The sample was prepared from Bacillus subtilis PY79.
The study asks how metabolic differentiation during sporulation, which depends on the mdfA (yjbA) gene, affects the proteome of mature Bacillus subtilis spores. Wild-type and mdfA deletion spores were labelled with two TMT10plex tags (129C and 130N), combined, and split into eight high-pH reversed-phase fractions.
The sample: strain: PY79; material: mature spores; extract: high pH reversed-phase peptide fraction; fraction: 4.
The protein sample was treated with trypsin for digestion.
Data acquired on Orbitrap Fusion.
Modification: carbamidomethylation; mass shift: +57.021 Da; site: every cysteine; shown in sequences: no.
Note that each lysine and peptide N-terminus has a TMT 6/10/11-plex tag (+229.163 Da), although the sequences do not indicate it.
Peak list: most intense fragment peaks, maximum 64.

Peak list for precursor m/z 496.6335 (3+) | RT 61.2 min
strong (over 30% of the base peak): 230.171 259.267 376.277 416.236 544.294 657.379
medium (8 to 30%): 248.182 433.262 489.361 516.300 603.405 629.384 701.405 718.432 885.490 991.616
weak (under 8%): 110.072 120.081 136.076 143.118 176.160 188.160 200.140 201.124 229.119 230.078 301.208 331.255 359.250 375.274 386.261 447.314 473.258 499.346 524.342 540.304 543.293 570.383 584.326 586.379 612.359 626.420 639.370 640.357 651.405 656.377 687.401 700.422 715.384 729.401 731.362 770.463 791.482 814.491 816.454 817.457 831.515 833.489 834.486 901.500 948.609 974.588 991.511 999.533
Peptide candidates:
1. ADQLIDNIK [very high]
Modifications: only the fixed ones
Elemental formula: C60[13C]8H116N14[15N]2O20
Calculated monoisotopic mass: 1486.8761 Da
From protein: Aldo-keto reductase IolS (iolS, P46336)
Residues: 283-291
Species: Bacillus subtilis
Neutral mass: 1486.879 Da
Order not shown by the fragments: none
Peak annotations:
y1	376.277
y2	489.361
y3	603.405
y4	718.432
y5	831.515
b1	301.208
b2	416.236
b3	544.294
b4	657.379
b5	770.463
b6	885.490
b7	999.533
y1-NH3	359.250
y3-NH3	586.379
y4-H2O	700.422
y4-NH3	701.405
y5-NH3	814.491
b4-H2O	639.370
b4-NH3	640.357
a3	516.300
a4	629.384
internal-ID-CO	201.124
internal-ID	229.119
internal-DN	230.078
tag ion	230.171